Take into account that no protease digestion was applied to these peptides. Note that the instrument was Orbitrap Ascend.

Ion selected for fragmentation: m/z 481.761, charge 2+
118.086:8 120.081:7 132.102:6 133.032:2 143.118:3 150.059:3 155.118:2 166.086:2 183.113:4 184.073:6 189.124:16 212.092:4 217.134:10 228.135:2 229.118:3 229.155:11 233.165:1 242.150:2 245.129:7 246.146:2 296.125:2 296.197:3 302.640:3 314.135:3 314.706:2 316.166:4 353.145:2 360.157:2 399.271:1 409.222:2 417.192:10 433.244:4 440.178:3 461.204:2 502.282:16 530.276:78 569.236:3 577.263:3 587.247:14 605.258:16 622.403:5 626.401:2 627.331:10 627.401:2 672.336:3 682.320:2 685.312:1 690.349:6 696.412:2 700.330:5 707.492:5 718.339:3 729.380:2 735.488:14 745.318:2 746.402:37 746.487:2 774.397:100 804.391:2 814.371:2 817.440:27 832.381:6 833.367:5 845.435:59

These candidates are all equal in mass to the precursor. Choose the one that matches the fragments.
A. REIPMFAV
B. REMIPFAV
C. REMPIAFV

Best fit: B
Totals of matched b and y ions: 5 for A, 8 for B and 4 for C.

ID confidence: 99%
Matched peaks:
- b6, 774.397
- b4, 530.276
- b7, 845.435
- a6, 746.402
- a7, 817.440
- a4, 502.282
- y2, 189.124
- b5, 627.331
- internal PF-28, 217.134
- b3, 417.192
- y1, 118.086
- immonium F, 120.081
- internal PF, 245.129
- y4, 433.244
- internal PFA, 316.166